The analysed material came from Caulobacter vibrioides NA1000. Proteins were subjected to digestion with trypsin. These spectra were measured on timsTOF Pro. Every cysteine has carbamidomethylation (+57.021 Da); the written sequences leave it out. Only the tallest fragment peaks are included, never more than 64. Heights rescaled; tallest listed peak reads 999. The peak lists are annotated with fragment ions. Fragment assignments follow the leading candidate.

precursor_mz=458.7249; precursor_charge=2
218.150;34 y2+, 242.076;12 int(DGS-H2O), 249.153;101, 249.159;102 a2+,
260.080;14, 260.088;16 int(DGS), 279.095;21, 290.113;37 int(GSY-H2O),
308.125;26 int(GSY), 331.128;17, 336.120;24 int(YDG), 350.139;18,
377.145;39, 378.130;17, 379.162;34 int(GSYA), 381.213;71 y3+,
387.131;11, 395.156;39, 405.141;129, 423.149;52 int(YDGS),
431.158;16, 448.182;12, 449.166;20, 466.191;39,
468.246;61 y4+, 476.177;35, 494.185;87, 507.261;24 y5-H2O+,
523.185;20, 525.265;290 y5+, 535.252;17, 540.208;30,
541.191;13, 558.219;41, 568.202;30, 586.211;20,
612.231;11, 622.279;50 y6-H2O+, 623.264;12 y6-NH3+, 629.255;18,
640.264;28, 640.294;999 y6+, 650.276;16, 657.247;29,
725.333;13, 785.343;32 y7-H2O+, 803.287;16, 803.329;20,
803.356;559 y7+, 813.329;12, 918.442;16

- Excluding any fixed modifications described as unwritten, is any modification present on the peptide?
  Modifications to report: none.

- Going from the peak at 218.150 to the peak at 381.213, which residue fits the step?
  The spacing comes out at 163.063. That corresponds to tyrosine (Y), residue mass 163.063.

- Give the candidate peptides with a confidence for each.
  - LYDGSYAK 0.99